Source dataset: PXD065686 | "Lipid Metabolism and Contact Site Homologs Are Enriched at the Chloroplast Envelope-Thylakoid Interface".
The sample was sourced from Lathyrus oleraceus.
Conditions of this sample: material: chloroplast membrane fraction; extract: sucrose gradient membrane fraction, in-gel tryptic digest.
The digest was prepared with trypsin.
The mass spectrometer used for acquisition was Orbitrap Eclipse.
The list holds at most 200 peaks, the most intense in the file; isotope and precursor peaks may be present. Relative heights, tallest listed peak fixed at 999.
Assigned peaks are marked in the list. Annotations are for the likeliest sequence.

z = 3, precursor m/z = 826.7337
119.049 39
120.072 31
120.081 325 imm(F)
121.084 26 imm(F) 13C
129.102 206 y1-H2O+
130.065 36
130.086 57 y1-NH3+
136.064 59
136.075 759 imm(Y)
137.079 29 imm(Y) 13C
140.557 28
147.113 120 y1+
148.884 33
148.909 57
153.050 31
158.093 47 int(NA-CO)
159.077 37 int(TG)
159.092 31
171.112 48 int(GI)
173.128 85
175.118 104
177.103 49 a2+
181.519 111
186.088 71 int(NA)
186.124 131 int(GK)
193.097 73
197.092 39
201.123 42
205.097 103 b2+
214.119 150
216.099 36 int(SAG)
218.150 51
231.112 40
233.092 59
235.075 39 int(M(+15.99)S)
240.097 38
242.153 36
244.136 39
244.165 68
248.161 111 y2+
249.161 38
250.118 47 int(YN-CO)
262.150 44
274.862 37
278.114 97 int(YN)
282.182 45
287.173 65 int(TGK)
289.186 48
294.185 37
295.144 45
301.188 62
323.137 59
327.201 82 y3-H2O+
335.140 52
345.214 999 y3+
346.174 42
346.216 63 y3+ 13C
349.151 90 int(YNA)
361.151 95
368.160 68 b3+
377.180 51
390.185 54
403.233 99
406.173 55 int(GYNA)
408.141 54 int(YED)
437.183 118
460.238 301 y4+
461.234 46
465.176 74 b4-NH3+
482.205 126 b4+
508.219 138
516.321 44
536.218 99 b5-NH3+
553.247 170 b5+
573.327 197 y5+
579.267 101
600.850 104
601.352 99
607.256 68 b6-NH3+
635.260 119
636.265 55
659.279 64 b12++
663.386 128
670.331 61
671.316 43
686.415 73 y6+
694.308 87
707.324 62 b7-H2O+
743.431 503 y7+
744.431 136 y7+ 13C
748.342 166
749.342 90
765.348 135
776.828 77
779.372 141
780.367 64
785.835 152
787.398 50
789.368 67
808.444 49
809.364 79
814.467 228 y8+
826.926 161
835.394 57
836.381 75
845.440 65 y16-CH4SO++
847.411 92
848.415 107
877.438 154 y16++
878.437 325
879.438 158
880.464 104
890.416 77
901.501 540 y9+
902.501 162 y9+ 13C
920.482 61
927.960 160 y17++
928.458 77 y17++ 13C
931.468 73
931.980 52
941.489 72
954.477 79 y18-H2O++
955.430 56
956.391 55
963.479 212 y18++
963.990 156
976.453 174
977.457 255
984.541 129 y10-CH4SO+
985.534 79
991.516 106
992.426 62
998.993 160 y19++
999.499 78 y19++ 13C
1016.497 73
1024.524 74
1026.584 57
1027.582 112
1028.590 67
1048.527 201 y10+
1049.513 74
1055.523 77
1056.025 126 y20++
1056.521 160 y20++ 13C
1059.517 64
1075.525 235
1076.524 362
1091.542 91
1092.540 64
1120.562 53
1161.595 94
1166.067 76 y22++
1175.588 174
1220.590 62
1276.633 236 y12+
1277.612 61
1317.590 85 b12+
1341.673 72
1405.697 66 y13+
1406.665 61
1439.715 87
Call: FGYNAATGKYEDLM(+15.99)SAGIIDPTK, very strong
Modifications: oxidation on M14
Elemental formula: C110H168N26O37S
Precursor mass error: +0.3 ppm
Explained intensity: 50%
Cleavages seen: 20 of 22
Protein match: RuBisCO large subunit-binding protein subunit beta, chloroplastic (KIW84_060500, A0A9D4W1M3)
Stretches of unproven order: G8-Y10